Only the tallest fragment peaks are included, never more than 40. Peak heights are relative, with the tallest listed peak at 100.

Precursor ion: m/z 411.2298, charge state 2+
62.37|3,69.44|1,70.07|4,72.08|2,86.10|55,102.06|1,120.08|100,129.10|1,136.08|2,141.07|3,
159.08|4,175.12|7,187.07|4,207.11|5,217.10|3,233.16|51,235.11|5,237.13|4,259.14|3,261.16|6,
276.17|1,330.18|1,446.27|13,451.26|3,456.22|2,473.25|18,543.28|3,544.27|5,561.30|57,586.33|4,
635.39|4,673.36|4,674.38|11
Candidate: GEALYLR
P(correct): 80%
Close rivals: none close
Observed mass: 820.445 Da
Assignments:
86.10  L/I immonium
102.06  E immonium
136.08  Y immonium
159.08  a2
175.12  y1
187.07  b2
451.26  y3
635.39  y5

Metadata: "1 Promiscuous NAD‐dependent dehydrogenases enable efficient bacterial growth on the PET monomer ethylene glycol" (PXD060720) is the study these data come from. Species: Paracoccus denitrificans SD1. The sample: material: cells. Digestion was done with trypsin. The instrument was Orbitrap Exploris 480, and the fragmentation method was HCD.